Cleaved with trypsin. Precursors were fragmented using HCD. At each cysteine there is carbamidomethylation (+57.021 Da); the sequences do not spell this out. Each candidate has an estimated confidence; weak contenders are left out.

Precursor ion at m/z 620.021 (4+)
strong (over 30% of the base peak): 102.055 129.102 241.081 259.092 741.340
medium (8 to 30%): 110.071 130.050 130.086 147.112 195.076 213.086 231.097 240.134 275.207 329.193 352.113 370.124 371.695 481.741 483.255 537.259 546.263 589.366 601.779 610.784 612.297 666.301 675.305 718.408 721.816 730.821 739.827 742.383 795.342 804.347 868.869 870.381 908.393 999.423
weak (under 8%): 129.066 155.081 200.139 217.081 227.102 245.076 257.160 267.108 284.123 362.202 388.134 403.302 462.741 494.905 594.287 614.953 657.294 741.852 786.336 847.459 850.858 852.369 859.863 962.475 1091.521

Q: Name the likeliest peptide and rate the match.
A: KAGPEEEEEEEEEDEEGEKKK, very strong

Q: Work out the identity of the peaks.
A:
102.055  Imm-E
129.066  int. AG
129.102  y1-18
130.086  y1-17
147.112  y1
155.081  int. GP
200.139  b2
217.081  int. ED-28
227.102  int. PE
231.097  int. EE-28
240.134  b3-17
241.081  int. EE-18
245.076  int. ED
257.160  b3
259.092  int. EE
275.207  y2
284.123  int. GPE
370.124  int. EEE-18
388.134  int. EEE
403.302  y3
481.741  y8^2
483.255  b5
537.259  y9-18^2
546.263  y9^2
589.366  y5
594.287  b6-18
601.779  y10-18^2
610.784  y10^2
612.297  b6
666.301  y11-18^2
675.305  y11^2
718.408  y6
730.821  y12-18^2
739.827  y12^2
741.340  b7
795.342  y13-18^2
804.347  y13^2
852.369  b8-18
859.863  y14-18^2
868.869  y14^2
870.381  b8
962.475  y8
999.423  b9
1091.521  y9

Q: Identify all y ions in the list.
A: y1, y2, y3, y5, y6, y8, y9, y10, y11, y12, y13 and y14.

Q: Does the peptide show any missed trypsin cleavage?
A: The chain stayed uncut after K1, K19 and K20, which makes 3.

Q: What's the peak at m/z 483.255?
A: The signal at m/z 483.255 is annotated b5: the first 5 residues (KAGPE), charge 1+.

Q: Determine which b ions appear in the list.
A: b2, b3, b5, b6, b7, b8 and b9.